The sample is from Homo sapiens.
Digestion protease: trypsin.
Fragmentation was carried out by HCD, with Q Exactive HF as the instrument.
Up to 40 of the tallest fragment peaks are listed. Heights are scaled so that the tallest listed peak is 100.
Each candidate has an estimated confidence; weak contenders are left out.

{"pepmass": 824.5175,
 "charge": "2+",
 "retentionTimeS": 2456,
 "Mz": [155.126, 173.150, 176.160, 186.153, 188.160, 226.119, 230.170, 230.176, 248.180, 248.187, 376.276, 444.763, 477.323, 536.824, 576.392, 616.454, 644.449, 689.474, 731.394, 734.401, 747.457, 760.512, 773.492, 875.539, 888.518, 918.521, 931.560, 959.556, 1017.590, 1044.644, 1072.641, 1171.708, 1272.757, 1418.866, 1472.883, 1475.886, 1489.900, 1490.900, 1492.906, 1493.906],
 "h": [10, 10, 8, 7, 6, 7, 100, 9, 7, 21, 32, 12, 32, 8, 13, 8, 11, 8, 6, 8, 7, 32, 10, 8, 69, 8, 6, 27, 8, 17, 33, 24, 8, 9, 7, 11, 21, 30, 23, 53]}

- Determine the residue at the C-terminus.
  K = lysine.

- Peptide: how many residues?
  The peptide has 9 residues.

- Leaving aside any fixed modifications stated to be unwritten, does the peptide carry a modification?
  Yes, list a TMT 6/10/11-plex tag on the N-terminus, a TMT 6/10/11-plex tag on K2 and a TMT 6/10/11-plex tag on K9.

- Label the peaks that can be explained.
  y1+ +K[TMT6plex] = 376.276 | y2+ +T = 477.323 | y3+ +V = 576.392 | y4+ +L = 689.474 | y5+ +A = 760.512 | y6+ +D = 875.539 | b2+ +[TMT6plex]-GK[TMT6plex] = 644.449 | b3+ +E = 773.492 | b4+ +D = 888.518 | b4++ = 444.763 | b5+ +A = 959.556 | b6+ +L = 1072.641 | b6++ = 536.824 | b7+ +V = 1171.708 | b8+ +T = 1272.757 | a2+ = 616.454 | a5+ = 931.560 | a6+ = 1044.644 | intact tag = 230.170

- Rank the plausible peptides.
  [TMT6plex]-GK[TMT6plex]EDALVTK[TMT6plex]
P(correct): 99%

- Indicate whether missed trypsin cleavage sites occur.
  1 left uncut: after K2.

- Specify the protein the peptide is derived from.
  rRNA 2'-O-methyltransferase fibrillarin (FBL, P22087), residues 101 to 109.

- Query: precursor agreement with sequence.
  m/z calculated: 824.5161. Resulting error: +1.8 ppm.